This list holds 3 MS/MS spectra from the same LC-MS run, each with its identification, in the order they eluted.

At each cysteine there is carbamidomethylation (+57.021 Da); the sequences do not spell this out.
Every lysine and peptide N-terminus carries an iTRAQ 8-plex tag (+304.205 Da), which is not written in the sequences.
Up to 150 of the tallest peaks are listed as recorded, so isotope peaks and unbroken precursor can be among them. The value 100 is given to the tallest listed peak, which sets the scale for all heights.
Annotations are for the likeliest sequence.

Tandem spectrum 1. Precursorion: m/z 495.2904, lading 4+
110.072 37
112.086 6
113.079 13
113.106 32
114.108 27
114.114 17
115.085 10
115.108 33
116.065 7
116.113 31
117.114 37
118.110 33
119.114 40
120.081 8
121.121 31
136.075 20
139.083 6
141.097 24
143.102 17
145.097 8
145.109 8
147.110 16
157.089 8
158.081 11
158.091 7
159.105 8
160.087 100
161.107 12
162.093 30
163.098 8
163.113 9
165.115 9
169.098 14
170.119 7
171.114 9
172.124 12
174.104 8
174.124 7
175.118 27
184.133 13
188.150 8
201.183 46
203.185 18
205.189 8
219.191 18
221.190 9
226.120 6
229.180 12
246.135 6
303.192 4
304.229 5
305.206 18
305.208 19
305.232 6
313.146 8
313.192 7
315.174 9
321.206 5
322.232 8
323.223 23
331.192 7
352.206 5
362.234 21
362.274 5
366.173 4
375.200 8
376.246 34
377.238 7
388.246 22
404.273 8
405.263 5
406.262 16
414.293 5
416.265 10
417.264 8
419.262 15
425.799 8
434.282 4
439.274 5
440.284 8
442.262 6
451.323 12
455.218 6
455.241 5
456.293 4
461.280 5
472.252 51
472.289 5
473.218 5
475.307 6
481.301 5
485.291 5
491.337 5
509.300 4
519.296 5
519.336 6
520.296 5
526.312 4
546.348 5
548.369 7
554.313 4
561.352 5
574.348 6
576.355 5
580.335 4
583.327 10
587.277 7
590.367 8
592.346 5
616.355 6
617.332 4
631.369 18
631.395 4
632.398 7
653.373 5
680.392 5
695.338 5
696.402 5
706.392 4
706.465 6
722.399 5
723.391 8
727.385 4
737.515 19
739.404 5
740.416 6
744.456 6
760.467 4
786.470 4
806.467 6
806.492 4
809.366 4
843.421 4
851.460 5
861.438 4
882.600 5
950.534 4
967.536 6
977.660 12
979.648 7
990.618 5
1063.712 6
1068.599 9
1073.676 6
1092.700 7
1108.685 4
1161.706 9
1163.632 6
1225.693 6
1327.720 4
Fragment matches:
Imm-R-NH3	112.086
reporter ion	113.106
reporter ion	114.108
reporter ion	114.114
reporter ion	115.108
reporter ion	116.113
reporter ion	117.114
reporter ion	118.110
reporter ion	119.114
reporter ion	121.121
y1	175.118
y3	375.200
b2++	425.799
y4-NH3	455.218
y4	472.252
y5	587.277
b6++	590.367
b7-NH3++	631.395
b1	737.515
b5	1092.700
b6-H2O	1161.706
Rank 1: KIQGGSVLDPAER (highly likely)
Elemental formula: C72[13C]14H148N24[15N]2O26
Calculated monoisotopic mass: 1977.1468 Da
Precursor mass error: -7.2 ppm
Backbone bonds with an ion: 8 of 12
Measured neutral mass: 1977.132 Da

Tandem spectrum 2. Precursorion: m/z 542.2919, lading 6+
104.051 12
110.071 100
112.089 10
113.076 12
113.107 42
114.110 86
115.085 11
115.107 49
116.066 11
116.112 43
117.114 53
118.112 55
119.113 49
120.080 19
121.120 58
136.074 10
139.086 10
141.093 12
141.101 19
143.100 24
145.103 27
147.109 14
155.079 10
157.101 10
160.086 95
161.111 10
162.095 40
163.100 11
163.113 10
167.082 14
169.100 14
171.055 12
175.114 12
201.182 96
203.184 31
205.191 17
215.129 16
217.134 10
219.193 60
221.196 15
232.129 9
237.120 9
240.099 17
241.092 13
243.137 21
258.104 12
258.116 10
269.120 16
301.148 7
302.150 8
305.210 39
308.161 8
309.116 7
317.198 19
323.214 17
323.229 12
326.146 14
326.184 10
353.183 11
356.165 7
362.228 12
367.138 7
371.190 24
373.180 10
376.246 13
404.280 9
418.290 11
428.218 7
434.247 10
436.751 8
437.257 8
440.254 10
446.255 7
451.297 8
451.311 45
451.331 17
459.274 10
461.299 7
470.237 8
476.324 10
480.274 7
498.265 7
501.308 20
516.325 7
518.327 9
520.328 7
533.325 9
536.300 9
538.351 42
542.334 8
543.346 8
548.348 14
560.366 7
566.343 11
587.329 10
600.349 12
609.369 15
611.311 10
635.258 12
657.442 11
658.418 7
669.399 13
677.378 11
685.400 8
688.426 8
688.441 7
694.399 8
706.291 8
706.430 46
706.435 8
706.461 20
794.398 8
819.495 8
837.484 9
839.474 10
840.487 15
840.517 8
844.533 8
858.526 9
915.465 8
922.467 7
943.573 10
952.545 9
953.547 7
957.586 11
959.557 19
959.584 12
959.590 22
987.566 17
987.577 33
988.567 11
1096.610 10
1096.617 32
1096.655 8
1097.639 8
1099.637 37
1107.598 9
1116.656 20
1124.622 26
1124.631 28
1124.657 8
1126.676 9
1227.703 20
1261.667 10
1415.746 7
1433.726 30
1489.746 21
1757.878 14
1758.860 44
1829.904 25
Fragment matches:
Imm-M	104.051
Imm-H	110.071
reporter ion	113.107
reporter ion	114.110
reporter ion	115.107
reporter ion	116.112
reporter ion	117.114
reporter ion	118.112
reporter ion	119.113
reporter ion	121.120
int PGN	269.120
intact tag	305.210
b1	362.228
int QEI	371.190
int APGF	373.180
y1	451.311
int PAPGF	470.237
b2-NH3	501.308
b2	518.327
y2-H2O	520.328
y2	538.351
b4-NH3	669.399
y4-H2O	688.426
y4	706.430
b13++	794.398
b6	840.487
b16++	915.465
a7	959.557
b7	987.566
b7 13C	988.567
a8	1096.617
b8-NH3	1107.598
b8	1124.631
b9	1261.667
b11	1433.726
b15	1758.860
b16	1829.904
Rank 1: GRPAPGFHHGDGPGNAVQEIMIPASK (highly likely)
Elemental formula: C129[13C]14H226N42[15N]2O40S
Calculated monoisotopic mass: 3247.7134 Da
Precursor mass error: -1.7 ppm
Backbone bonds with an ion: 13 of 25
Measured neutral mass: 3247.708 Da

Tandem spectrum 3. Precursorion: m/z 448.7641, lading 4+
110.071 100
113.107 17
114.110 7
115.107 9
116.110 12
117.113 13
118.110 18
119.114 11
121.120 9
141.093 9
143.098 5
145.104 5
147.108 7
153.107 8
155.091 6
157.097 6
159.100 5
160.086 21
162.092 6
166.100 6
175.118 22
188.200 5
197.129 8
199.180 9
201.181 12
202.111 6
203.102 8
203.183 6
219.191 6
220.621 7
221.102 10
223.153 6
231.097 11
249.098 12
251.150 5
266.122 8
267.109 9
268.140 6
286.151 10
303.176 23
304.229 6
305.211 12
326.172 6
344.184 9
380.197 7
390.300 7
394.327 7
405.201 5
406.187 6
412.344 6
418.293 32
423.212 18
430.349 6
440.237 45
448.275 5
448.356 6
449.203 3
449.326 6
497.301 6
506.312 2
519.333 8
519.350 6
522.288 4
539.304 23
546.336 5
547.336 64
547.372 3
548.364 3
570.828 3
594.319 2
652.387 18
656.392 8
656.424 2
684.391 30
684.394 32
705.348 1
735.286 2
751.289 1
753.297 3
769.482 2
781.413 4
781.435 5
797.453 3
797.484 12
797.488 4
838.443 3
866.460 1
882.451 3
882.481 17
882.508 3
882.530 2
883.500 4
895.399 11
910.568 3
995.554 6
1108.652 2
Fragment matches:
Imm-H	110.071
reporter ion	113.107
reporter ion	114.110
reporter ion	115.107
reporter ion	116.110
reporter ion	117.113
reporter ion	118.110
reporter ion	119.114
reporter ion	121.120
y1	175.118
int TE-CO	203.102
y3++	220.621
int HL-CO	223.153
int TE	231.097
int EH-H2O	249.098
int HL	251.150
int HQ	266.122
int EH	267.109
y2-NH3	286.151
y2	303.176
intact tag	305.211
int ITE-H2O	326.172
int ITE	344.184
a1	390.300
b1	418.293
y3-NH3	423.212
y3	440.237
b10+++	497.301
b6++	506.312
a2	519.350
y4-NH3	522.288
y4	539.304
b2	547.336
b7++	570.828
y5	652.387
a3	656.392
b3	684.394
a4	769.482
y6	781.435
b4	797.484
y7	882.481
b5	910.568
y8	995.554
y9	1108.652
Rank 1: LEHLITELVHQR (almost certain)
Elemental formula: C73[13C]7H134N23[15N]O22
Calculated monoisotopic mass: 1791.0310 Da
Precursor mass error: -2.0 ppm
Backbone bonds with an ion: 11 of 11
Measured neutral mass: 1791.027 Da

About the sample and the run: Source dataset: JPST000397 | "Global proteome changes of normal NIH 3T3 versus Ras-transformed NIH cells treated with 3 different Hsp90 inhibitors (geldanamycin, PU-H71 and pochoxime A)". The biological source of the sample is Mus musculus. An isogenic pair of normal and Ras-transformed NIH-3T3 mouse fibroblasts was used to test how three chemically different Hsp90 inhibitors (geldanamycin, PU-H71, pochoxime A) change the proteome, and whether transformed cells are more sensitive. Cells were treated at IC25 doses or with DMSO for 24 h, and the eight conditions were multiplexed with iTRAQ 8-plex in three biological experiments, each fractionated before LC-MS/MS. The sample: material: cultured fibroblast cells; time: 24 h treatment; medium: DMEM with 10% fetal bovine serum; mixed in run: normal NIH-3T3 and Ras-transformed NIH-3T3 cells treated with vehicle (DMSO), geldanamycin, PU-H71 or pochoxime A. The digesting enzyme was trypsin. Mass spectrometer used: TripleTOF 5600.